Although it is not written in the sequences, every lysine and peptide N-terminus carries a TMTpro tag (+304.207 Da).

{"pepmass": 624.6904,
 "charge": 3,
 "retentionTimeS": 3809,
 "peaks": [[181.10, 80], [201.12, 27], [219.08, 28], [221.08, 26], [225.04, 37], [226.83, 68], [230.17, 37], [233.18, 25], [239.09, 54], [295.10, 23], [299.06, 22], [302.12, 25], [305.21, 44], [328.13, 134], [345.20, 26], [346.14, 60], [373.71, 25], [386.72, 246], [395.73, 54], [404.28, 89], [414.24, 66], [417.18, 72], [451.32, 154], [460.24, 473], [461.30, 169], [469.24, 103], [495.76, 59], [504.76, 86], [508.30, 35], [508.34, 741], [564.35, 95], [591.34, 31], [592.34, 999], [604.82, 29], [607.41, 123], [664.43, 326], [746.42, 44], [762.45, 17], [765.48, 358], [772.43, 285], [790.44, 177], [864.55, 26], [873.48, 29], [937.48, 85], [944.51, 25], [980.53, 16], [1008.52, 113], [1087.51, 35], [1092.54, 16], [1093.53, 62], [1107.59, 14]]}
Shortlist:
1. VGMPTM(+15.99)AVTGVGK	firm, 99%
PTMs: oxidation on M6
Formula: C69[13C]14H144N16[15N]4O23S2
Precursor error: -0.6 ppm
Observed mass: 1871.049 Da
Order not shown by the fragments: P4-T5
Matched peaks:
201.12: int VT
219.08: int M(+15.99)A
305.21: cleaved tag
328.13: int PTM(+15.99)-H2O
346.14: int PTM(+15.99)
404.28: b1
417.18: int PTM(+15.99)A
451.32: y1
461.30: b2
508.34: y2
564.35: a3
592.34: b3
607.41: y3
664.43: y4
762.45: a5
765.48: y5
772.43: b5-H2O
790.44: b5
864.55: y6
873.48: b6-CH4SO
937.48: b6
944.51: b7-CH4SO
980.53: a7
1008.52: b7
1107.59: b8

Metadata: The proteins were cleaved with trypsin. Spectrometer: Orbitrap Fusion Lumos.